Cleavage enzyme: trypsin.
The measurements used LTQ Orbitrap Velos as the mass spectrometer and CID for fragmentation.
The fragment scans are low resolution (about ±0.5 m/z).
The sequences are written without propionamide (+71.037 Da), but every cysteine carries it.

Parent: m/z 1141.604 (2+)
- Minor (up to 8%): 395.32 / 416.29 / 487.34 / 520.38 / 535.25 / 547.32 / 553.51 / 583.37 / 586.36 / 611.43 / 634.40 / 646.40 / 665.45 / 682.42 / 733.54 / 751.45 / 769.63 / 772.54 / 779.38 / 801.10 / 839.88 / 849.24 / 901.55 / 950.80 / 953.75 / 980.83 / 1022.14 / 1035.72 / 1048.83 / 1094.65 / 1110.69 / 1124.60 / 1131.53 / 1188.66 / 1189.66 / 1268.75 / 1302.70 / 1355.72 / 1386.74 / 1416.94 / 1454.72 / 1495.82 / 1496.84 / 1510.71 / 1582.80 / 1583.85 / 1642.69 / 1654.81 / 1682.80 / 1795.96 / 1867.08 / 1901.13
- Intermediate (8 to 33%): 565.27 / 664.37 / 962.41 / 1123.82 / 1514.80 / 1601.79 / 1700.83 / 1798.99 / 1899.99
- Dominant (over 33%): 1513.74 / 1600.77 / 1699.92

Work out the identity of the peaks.
416.29 [y4]; 487.34 [y5]; 586.36 [y6]; 772.54 [y7]; 901.55 [y8]; 1131.53 [y10]; 1188.66 [y11]; 1302.70 [y12]; 1513.74 [y14]; 1600.77 [y15]; 801.10 [y15++]; 1699.92 [y16]; 1798.99 [y17]; 1899.99 [y18]; 583.37 [b6]; 682.42 [b7]; 1094.65 [b11]; 1510.71 [b15]; 1795.96 [b17]; 1867.08 [b18]; 1495.82 [y14-H2O]; 1496.84 [y14-NH3]; 1582.80 [y15-H2O]; 1682.80 [y16-NH3]; 565.27 [b6-H2O]; 664.37 [b7-H2O]; 751.45 [b8-H2O]; 962.41 [b10-H2O]; 1189.66 [y11 isotope]; 1514.80 [y14 isotope]; 1601.79 [y15 isotope]; 1700.83 [y16 isotope]; 1901.13 [y18 isotope]

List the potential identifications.
APTITVVSPNNGTEEWVAGLVK
Estimated confidence: 99%
Close rivals: -

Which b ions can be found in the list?
b6, b7, b11, b15, b17 and b18.

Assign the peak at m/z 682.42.
The peak at m/z 682.42 belongs to b7, i.e. the first 7 residues (APTITVV), charge 1+.